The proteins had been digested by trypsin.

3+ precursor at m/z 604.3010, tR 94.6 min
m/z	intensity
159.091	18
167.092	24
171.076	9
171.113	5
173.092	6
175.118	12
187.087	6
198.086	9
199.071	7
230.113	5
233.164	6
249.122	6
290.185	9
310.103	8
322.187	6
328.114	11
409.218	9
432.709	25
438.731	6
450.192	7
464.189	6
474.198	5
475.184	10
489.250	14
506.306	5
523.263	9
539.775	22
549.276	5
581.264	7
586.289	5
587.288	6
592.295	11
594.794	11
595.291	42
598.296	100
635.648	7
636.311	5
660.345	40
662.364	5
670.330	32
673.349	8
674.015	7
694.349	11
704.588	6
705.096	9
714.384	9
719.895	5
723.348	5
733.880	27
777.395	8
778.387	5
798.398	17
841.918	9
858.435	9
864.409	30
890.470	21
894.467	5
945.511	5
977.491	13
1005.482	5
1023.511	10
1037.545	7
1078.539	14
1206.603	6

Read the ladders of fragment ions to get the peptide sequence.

Taking the precursor at m/z 604.3010 with its charge of 3+, we get a neutral mass of 1809.881 Da.

y fragments, read from the C-terminus, starting with one water and one proton (19.018):
y1 175.118: +156.100 = R
y2 322.187: +147.069 = F
y3 409.218: +87.031 = S
y4 523.263: +114.045 = N
y5 670.330: +147.067 = F
y6 864.409: +194.079 = H(+57.02)
y7 977.491: +113.082 = L/I
y8 1078.539: +101.048 = T
y9 1206.603: +128.064 = Q
Intact peptide (MH+) less the final y ion: 604.29 = an unread stretch

Reading, N- to C-terminus: [604.29]QTLH(cam)FNSFR (unresolved stretches are given as masses). Each L may be isoleucine.

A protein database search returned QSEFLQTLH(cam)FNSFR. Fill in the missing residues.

604.29: QSEFL, 604.286 by calculation
Total: 1809.880 Da calculated, 1809.881 Da from the precursor.

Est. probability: 90%
Identified fragments: y(1)+ = 175.118, b(2)-H2O+ = 198.086, b(2)-NH3+ = 199.071, int(QT) = 230.113, y(2)+ = 322.187, b(3)-NH3+ = 328.114, y(3)+ = 409.218, y(6)++ = 432.709, b(4)-H2O+ = 474.198, b(4)-NH3+ = 475.184, y(7)++ = 489.250, y(4)+ = 523.263, y(8)++ = 539.775, b(5)-H2O+ = 587.288, y(9)-H2O++ = 594.794, y(9)-NH3++ = 595.291, p-H2O+++ = 598.296, b(10)-NH3++ = 636.311, y(10)++ = 660.345, y(5)+ = 670.330, y(11)++ = 733.880, y(12)++ = 798.398, y(13)++ = 841.918, y(6)+ = 864.409, y(7)+ = 977.491, y(8)+ = 1078.539, y(9)+ = 1206.603